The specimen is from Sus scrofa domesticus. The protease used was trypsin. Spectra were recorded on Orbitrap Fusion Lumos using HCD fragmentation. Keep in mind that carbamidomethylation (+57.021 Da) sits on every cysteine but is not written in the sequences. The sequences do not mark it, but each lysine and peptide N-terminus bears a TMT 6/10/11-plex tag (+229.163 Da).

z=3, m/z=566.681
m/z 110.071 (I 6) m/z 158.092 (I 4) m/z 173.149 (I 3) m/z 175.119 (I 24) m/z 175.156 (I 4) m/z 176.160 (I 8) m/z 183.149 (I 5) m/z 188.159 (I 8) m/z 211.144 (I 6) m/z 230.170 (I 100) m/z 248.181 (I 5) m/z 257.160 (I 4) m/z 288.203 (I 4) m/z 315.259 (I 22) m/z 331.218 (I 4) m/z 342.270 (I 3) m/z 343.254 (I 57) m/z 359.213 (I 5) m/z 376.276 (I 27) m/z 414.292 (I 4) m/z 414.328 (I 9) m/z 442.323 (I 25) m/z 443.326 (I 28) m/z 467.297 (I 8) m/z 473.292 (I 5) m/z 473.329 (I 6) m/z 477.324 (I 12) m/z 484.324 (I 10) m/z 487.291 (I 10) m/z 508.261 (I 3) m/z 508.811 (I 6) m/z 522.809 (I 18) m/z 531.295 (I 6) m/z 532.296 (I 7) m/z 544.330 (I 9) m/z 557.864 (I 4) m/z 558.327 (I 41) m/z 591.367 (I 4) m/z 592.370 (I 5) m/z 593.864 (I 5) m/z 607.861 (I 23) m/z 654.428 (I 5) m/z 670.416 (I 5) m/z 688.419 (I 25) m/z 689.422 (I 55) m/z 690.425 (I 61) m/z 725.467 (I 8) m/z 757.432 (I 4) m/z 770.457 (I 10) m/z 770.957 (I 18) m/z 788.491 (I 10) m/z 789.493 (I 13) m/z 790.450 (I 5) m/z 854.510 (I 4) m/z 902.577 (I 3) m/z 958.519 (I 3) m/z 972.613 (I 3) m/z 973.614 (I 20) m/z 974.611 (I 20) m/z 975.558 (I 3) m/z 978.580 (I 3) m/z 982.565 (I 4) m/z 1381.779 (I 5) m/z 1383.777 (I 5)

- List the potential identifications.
  EKQEAAVPLVR
Estimated confidence: 0.99

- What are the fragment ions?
  158.09 is y1-NH3, 175.12 is y1, 230.17 is cleaved tag, 257.16 is y2-NH3, 331.22 is a1, 359.21 is b1, 467.30 is y4-NH3, 484.32 is y4, 487.29 is b4++, 522.81 is b5++, 558.33 is b6++, 607.86 is b7++, 654.43 is y6, 670.42 is y10++, 725.47 is y7, 854.51 is y8, 982.57 is y9

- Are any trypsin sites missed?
  Count: 1. Location: after K2.

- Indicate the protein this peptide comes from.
  Ras GTPase-activating protein 3 (RASA3, A0A8D0ISI1), residues 441 to 451; number of other genes with the same peptide: 1.